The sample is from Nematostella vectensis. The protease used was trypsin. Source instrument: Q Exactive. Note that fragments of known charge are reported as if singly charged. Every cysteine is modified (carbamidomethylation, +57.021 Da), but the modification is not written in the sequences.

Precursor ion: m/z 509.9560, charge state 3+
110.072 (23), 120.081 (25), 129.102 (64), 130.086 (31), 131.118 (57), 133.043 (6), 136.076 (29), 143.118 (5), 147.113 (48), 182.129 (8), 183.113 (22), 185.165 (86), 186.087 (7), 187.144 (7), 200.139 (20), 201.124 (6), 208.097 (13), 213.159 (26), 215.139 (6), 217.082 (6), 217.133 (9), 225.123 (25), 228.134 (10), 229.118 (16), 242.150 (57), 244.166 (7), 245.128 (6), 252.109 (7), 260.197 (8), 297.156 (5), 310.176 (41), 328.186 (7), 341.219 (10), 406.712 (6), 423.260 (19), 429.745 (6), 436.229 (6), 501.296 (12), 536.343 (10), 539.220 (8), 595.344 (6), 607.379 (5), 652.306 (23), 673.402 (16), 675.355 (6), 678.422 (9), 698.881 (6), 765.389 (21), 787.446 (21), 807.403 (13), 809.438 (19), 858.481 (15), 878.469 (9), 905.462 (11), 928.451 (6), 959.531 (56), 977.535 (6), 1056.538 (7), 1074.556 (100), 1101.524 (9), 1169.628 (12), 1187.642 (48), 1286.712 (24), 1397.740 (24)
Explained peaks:
147.113  y1 +K
310.176  y2 +Y
423.260  y3 +L
536.343  y4 +I
673.402  y5 +H
787.446  y6 +N
858.481  y7 +A
429.745  y7++
959.531  y8 +T
1074.556  y9 +D
1187.642  y10 +L
1286.712  y11 +V
242.150  b2 +IQ
341.219  b3 +V
129.102  y1-H2O
130.086  y1-NH3
1056.538  y9-H2O
1169.628  y10-H2O
1397.740  y12-NH3
698.881  y12-H2O++
225.123  b2-NH3
185.165  internal-VL-CO
186.087  internal-AN
200.139  internal-QV-CO
201.124  internal-LD-CO
213.159  internal-VL
217.082  internal-DT
228.134  internal-QV
229.118  internal-LD
252.109  internal-NH
328.186  internal-VLD
436.229  internal-ANHI
110.072  immonium H
136.076  immonium Y
Top candidate: IQVLDTANHILYK [very high, 99%]
Modifications: none
Precursor error: +0.3 ppm
Matched intensity: 72%
Cleavages seen: 11 of 12
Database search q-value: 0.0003
Protein match: GOLD domain-containing protein (NEMVEDRAFT_v1g242897, A7S4Z4)
Location: 39-51
Neutral mass: 1526.846 Da
Residues the ladder does not order: I1-Q2